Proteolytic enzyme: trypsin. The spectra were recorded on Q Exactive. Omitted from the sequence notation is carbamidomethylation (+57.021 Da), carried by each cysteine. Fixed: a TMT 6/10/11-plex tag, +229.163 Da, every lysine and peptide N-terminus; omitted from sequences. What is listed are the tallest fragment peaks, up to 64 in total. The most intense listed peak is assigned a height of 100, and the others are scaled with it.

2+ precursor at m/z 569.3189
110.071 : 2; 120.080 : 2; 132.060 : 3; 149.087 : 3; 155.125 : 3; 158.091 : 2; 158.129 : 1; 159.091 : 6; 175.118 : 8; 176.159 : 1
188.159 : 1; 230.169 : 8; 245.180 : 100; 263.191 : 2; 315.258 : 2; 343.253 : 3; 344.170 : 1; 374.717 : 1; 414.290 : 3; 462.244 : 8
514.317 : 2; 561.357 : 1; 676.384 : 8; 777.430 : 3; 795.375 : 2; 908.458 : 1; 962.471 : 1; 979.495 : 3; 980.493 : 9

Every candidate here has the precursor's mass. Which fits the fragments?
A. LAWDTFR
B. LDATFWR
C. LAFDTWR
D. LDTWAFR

It is C, LAFDTWR. Matching b and y ions: 4 for A, 4 for B, 8 for C and 3 for D.

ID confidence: very likely
Next best: IAFDTWR [long shot]
Fragment annotation for the leading candidate:
120.080 Imm-F
158.091 y1-NH3
159.091 Imm-W
175.118 y1
230.169 cleaved tag
315.258 a1
343.253 b1
344.170 y2-NH3
414.290 b2
462.244 y3
561.357 b3
676.384 b4
777.430 b5
795.375 y6